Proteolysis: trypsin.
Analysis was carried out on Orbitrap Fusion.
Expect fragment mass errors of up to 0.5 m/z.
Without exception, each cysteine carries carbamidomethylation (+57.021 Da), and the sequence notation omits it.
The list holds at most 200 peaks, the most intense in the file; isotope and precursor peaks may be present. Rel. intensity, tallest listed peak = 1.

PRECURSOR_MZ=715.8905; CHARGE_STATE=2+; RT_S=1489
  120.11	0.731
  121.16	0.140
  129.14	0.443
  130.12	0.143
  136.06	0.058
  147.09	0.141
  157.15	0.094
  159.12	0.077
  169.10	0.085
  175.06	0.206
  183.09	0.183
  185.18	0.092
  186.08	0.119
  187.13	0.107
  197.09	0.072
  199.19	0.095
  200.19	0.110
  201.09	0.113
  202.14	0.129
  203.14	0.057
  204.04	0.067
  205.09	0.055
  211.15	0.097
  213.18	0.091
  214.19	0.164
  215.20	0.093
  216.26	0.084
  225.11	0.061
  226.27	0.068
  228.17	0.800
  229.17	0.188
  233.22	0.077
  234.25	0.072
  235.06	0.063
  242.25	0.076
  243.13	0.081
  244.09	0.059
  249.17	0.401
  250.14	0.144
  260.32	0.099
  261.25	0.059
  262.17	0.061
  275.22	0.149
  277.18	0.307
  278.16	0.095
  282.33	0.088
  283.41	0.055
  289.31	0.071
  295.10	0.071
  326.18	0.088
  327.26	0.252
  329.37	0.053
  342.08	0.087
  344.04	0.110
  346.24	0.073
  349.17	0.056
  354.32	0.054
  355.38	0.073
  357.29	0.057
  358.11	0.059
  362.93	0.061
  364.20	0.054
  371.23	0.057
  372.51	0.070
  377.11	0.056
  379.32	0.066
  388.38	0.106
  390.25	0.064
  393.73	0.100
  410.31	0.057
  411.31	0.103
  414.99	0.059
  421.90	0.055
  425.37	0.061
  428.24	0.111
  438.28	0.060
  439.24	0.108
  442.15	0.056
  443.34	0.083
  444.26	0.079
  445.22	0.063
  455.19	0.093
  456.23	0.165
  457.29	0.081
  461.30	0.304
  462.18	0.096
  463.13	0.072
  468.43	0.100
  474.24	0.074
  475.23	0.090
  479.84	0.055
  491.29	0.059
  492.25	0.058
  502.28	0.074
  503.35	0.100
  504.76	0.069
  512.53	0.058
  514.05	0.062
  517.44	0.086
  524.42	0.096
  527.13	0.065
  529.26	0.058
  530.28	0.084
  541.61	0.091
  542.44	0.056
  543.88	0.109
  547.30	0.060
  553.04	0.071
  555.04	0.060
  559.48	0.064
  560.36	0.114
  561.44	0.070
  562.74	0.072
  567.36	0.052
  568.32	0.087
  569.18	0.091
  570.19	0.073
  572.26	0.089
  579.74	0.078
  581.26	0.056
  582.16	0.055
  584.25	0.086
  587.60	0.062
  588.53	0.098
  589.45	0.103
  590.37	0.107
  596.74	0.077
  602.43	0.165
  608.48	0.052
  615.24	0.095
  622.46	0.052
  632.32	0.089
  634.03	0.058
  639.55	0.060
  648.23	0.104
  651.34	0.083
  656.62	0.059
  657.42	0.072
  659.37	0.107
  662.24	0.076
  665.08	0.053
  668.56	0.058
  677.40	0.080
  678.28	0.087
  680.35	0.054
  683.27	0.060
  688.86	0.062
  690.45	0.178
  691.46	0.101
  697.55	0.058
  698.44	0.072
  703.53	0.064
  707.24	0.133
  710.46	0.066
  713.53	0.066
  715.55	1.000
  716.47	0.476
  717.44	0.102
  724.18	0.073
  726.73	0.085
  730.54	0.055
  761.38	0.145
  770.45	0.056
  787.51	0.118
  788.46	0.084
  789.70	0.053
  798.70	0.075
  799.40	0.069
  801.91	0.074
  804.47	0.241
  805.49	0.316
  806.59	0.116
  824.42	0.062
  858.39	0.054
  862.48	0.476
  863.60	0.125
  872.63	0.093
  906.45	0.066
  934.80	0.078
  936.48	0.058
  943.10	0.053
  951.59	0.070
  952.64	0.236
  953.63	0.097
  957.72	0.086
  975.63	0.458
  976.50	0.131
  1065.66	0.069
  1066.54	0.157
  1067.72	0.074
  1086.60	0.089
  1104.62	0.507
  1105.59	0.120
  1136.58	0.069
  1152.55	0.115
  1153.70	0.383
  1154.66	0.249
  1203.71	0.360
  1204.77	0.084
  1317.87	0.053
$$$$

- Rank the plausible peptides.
  INVEITEEDIKK (confidence 99%)

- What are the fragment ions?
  {"147.09": "y1", "275.22": "y2", "388.38": "y3", "503.35": "y4", "632.32": "y5", "761.38": "y6", "862.48": "y7", "975.63": "y8", "1104.62": "y9", "1203.71": "y10", "1317.87": "y11", "228.17": "b2", "327.26": "b3", "456.23": "b4", "799.40": "b7", "129.14": "y1-H2O", "371.23": "y3-NH3", "1086.60": "y9-H2O", "211.15": "b2-NH3", "438.28": "b4-H2O", "439.24": "b4-NH3", "200.19": "a2", "428.24": "a4", "863.60": "y7 M+1", "976.50": "y8 M+1", "1105.59": "y9 M+1", "1204.77": "y10 M+1"}

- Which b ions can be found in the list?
  b2, b3, b4 and b7.

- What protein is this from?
  Trigger factor (tig, P57546), residues 130 to 141.

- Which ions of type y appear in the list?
  y1, y2, y3, y4, y5, y6, y7, y8, y9, y10 and y11.

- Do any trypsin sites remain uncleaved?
  Yes, 1; the enzyme did not cut after K11.